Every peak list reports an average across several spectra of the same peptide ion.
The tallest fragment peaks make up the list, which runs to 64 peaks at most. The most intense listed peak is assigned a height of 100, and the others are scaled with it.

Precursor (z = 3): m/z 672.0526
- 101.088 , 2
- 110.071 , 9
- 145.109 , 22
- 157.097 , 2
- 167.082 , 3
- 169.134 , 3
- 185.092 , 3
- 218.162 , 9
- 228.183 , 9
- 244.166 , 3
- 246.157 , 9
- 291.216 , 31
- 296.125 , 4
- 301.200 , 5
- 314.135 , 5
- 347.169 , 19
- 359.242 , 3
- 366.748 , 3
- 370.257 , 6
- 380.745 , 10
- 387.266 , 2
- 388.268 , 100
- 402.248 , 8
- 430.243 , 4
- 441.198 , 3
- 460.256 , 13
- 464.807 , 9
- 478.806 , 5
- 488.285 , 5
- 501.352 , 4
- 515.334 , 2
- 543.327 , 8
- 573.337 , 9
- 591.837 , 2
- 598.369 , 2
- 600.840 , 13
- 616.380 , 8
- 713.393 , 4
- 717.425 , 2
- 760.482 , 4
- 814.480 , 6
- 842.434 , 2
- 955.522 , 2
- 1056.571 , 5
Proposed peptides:
1. (+144.10)-TIEK(+144.10)PVEDPSELPK(+144.10) | 99%
Formula: C82[13C]9H152N19[15N]3O28; Share of listed intensity explained: 71%; Cleavages seen: 11 of 13; Protein match: Glutamine synthetase, chloroplastic/mitochondrial (GLN2, Q43127); Organism: Arabidopsis thaliana; Residues the ladder does not order: P5-V6, S10-E11
Peak labels:
291.216 y(1)
388.268 y(2)
501.352 y(3)
717.425 y(5)
814.480 y(6)
246.157 b(1)
359.242 b(2)
488.285 b(3)
760.482 b(4)
380.745 b(4)^2+
478.806 b(6)^2+
543.327 b(7)^2+
600.840 b(8)^2+
370.257 y(2)-H2O
591.837 b(8)-H2O^2+
218.162 a(1)
157.097 int. PS-CO
167.082 int. PS-H2O
185.092 int. PS
296.125 int. PSE-H2O
314.135 int. PSE
402.248 int. EK(+144.10)
441.198 int. PVED
515.334 int. IEK(+144.10)
598.369 int. EK(+144.10)PV
145.109 intact tag

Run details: Organism: Arabidopsis thaliana. Method used for fragmentation: HCD.